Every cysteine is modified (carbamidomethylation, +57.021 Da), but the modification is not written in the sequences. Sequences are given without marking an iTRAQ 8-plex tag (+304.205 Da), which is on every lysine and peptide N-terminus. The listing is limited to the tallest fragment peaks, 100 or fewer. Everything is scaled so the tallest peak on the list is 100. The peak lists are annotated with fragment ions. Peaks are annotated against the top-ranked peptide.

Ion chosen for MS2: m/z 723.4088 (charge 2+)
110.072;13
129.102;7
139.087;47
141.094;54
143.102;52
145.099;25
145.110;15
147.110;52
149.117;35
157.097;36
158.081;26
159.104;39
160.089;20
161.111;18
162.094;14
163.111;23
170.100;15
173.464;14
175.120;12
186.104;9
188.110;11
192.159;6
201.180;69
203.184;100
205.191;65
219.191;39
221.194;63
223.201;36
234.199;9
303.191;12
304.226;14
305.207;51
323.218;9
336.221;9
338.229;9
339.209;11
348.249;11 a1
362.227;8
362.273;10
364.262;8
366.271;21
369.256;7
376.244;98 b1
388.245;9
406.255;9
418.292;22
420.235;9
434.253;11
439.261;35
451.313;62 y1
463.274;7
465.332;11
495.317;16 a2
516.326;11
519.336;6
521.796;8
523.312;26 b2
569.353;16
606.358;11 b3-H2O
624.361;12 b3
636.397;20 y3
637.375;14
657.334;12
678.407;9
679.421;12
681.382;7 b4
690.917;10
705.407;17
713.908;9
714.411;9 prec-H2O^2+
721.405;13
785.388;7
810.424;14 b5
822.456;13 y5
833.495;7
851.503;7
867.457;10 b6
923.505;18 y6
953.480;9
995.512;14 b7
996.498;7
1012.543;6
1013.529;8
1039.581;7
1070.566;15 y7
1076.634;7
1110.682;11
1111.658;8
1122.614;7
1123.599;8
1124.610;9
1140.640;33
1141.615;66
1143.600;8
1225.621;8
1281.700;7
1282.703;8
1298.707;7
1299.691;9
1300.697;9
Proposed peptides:
1. AFTGEGQK | 0.99
Modified residues: only the fixed ones | Monoisotopic mass: 1444.8136 Da | Explained intensity: 18% | Taxon: Sus scrofa

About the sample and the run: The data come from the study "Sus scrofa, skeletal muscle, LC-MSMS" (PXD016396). Source species: Sus scrofa domesticus. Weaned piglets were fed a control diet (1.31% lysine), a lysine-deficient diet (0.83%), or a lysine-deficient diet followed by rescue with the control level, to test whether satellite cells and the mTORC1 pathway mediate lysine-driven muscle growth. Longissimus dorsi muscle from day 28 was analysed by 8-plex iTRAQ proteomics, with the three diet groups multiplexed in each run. Muscle lysed in SDS/urea buffer with PMSF, reduced with TCEP, alkylated with iodoacetamide, trypsin digested, iTRAQ 8-plex labelled, pooled and fractionated; nano-LC-MS/MS on an Orbitrap instrument. Sample conditions: run type: fraction series; strain: Duroc x Landrace x Large White crossbred; material: longissimus dorsi skeletal muscle; multiplexed diets: control (1.31% lysine), lysine deficiency (0.83% lysine), lysine rescue, pooled reference; fraction: 10. The proteins underwent trypsin digestion. Setup: Orbitrap Fusion, HCD.